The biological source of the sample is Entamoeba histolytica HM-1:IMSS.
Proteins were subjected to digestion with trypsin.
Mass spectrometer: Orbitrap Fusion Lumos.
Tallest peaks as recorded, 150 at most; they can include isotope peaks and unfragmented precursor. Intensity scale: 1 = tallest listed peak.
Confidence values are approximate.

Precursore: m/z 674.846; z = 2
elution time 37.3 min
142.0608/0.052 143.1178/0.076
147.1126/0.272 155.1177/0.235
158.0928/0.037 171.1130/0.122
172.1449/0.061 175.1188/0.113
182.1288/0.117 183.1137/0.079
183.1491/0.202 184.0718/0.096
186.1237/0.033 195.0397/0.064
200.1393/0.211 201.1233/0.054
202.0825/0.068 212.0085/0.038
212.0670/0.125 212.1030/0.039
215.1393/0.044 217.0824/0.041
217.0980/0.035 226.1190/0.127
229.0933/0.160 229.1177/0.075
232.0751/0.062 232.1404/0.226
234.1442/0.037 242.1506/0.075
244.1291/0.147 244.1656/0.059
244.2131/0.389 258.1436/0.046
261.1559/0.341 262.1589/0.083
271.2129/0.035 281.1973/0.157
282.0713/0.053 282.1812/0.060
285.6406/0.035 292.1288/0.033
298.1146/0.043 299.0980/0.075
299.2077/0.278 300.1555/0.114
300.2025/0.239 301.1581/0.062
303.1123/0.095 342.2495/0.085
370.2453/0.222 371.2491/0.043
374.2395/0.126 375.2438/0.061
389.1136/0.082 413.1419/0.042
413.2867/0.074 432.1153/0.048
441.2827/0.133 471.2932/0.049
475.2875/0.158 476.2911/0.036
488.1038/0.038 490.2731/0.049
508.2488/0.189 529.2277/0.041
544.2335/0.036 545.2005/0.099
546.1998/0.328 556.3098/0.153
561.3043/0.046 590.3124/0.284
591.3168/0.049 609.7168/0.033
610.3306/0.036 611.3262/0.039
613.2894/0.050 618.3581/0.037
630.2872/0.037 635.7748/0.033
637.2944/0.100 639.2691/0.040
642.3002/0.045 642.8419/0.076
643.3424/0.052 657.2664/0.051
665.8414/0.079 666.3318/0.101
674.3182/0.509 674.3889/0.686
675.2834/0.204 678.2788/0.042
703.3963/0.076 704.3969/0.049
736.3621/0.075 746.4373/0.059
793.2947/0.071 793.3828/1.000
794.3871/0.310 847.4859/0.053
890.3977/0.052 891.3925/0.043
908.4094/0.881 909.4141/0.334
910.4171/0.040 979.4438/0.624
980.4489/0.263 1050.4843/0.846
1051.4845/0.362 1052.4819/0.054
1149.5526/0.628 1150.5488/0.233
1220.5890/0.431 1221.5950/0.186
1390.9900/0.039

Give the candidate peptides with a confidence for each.
1. KAVAAN(+0.98)GVEFEGR [99%]

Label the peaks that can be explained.
143.1178 [int(AV-CO)], 158.0928 [y1-NH3], 171.1130 [int(AV)], 172.1449 [a2], 175.1188 [y1], 182.1288 [b2-H2O], 183.1137 [b2-NH3], 200.1393 [b2], 201.1233 [int(VE-CO)], 229.1177 [int(VE)], 232.1404 [y2], 242.1506 [int(AVA)], 271.2129 [a3], 281.1973 [b3-H2O], 282.1812 [b3-NH3], 299.2077 [b3], 342.2495 [a4], 370.2453 [b4], 371.2491 [b4 isotope], 413.2867 [a5], 441.2827 [b5], 508.2488 [y4], 556.3098 [b6], 637.2944 [y5], 665.8414 [parent-H2O++], 666.3318 [parent-NH3++], 736.3621 [y6], 793.3828 [y7], 794.3871 [y7 isotope], 890.3977 [y8-H2O], 908.4094 [y8], 909.4141 [y8 isotope], 910.4171 [y8 2nd isotope], 979.4438 [y9], 980.4489 [y9 isotope], 1050.4843 [y10], 1051.4845 [y10 isotope], 1052.4819 [y10 2nd isotope], 1149.5526 [y11], 1150.5488 [y11 isotope], 1220.5890 [y12], 1221.5950 [y12 isotope]

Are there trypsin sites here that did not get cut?
1, located after K1.